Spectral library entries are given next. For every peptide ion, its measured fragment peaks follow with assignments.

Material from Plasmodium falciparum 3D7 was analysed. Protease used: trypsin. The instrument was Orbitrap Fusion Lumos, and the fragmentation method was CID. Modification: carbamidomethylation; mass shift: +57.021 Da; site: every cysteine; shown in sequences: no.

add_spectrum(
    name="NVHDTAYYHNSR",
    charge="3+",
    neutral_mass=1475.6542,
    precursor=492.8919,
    moz=[186.12,214.12,253.09,257.13,262.15,308.96,314.93,316.14,333.17,338.66,351.18,376.19,415.85,416.19,420.19,420.70,421.86,422.52,425.18,454.88,458.21,466.20,466.88,506.24,513.25,551.25,554.75,563.75,564.76,588.25,603.23,623.27,623.78,632.28,638.29,676.32,686.81,784.33,801.35,802.35,839.37,964.41,1011.47,1221.72,1276.00],
    abundance=[7,1,4,8,2,1,1,2,4,7,2,15,2,4,9,2,100,3,2,15,37,3,2,8,23,3,3,32,1,2,1,7,7,95,3,10,3,1,3,2,2,2,4,2,2],
    label=["a2","b2","int(HD)","y4^2","y2","","","","b3-H2O","y5^2","b3","y3","","","y6^2","","y10^3","","int(HDTA)","y11^3","","b4","","y8^2","y4","","y9-H2O^2","y9^2","","","","y10-H2O^2","y10-H2O^2 isotope","y10^2","b6","y5","","b7-NH3","b7","","","b8","y8","",""]
)
Reliability: 99%